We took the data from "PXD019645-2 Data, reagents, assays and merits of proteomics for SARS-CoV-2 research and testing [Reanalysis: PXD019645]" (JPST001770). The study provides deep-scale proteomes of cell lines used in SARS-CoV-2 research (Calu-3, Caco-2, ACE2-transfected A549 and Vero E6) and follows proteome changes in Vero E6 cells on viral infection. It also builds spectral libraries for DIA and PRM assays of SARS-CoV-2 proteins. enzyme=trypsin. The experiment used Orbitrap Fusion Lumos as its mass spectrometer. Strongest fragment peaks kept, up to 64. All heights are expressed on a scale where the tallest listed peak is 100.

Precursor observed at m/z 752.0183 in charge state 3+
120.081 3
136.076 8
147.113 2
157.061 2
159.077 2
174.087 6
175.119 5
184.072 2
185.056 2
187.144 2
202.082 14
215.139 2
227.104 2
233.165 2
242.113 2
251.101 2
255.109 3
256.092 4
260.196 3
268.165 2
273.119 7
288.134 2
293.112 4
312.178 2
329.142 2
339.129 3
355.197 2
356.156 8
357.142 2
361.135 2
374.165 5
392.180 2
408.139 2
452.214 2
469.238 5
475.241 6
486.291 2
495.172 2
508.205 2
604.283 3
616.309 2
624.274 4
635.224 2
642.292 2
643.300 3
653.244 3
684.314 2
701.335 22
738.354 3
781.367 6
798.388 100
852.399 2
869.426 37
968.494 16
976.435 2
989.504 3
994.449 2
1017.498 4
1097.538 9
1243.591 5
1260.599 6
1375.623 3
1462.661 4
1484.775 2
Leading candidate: NSATLFSASDYEVAPPEYHR (confidence 99%)
Modified residues: none; Formula: C100H144N26O34; Theoretical neutral mass: 2253.0338 Da; Mass error: -0.3 ppm; Cleavages seen: 15 of 19; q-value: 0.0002; Precursor neutral mass: 2253.033 Da; Order not fixed by the main ion series: N1-S2, L5-A8
Fragment annotation:
120.081	imm(F)
136.076	imm(Y)
159.077	internal SA
174.087	a2
175.119	y1
184.072	b2-H2O
185.056	b2-NH3
187.144	internal TL-CO
202.082	b2
215.139	internal TL
227.104	internal PE
255.109	b3-H2O
256.092	b3-NH3
268.165	internal VAP
273.119	b3
293.112	internal YE
312.178	y2
356.156	b4-H2O
357.142	b4-NH3
361.135	internal SASD
374.165	b4
392.180	internal YEV
408.139	internal DYE
469.238	b5-H2O
475.241	y3
495.172	internal SDYE
604.283	y4
616.309	b6-H2O
624.274	internal PPEYH
684.314	y5-NH3
701.335	y5
781.367	y6-NH3
798.388	y6
852.399	y7-NH3
869.426	y7
968.494	y8
976.435	b10-H2O
994.449	b10
1097.538	y9
1260.599	y10
1375.623	y11
1462.661	y12